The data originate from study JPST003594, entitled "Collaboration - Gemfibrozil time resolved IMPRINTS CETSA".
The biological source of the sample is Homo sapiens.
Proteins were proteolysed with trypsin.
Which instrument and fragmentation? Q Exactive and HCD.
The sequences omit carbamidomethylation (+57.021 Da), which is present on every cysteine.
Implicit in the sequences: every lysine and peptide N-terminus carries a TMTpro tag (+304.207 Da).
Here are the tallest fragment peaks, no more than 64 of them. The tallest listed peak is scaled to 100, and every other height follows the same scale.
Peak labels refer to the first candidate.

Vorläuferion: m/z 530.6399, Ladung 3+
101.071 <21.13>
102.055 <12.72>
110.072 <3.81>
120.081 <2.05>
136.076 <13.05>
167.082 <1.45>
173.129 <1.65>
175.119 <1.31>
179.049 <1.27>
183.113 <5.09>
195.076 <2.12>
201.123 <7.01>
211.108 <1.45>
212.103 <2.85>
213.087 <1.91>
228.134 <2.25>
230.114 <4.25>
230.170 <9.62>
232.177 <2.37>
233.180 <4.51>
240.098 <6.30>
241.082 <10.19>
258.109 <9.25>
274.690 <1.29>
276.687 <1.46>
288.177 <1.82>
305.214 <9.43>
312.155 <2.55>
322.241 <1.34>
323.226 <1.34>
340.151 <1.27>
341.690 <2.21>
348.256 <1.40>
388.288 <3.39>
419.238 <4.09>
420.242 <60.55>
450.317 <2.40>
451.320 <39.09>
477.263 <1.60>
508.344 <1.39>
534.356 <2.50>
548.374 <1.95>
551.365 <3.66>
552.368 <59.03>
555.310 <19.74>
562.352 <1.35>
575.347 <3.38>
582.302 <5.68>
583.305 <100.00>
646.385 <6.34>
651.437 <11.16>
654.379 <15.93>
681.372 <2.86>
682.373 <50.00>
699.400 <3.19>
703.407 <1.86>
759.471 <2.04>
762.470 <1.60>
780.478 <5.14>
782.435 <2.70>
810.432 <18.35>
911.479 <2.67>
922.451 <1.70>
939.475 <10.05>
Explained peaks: 101.071 is imm. Q; 102.055 is imm. E; 136.076 is imm. Y; 173.129 is VT-CO internal; 183.113 is VT-H2O internal; 201.123 is VT internal; 228.134 is VQ internal; 230.114 is QE-CO internal; 240.098 is QE-H2O internal; 258.109 is QE internal; 276.687 is y2++; 305.214 is tag ion; 420.242 is b1; 451.320 is y1; 534.356 is y2-H2O; 552.368 is y2; 555.310 is a2; 583.305 is b2; 651.437 is y3; 654.379 is a3; 682.373 is b3; 762.470 is y4-H2O; 780.478 is y4; 782.435 is a4; 810.432 is b4; 911.479 is a5; 922.451 is b5-NH3; 939.475 is b5
Potential peptides:
- DYVQEVTK (99%)
Molecular formula: C59[13C]14H118N12[15N]4O22
Monoisotopic mass: 1588.8958 Da
Mass error: +1.3 ppm
Share of listed intensity explained: 83%
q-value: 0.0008
Protein: Phosducin-like protein 3 (PDCL3, Q9H2J4)
Position in protein: 101-108
Residues whose order the peaks leave open: none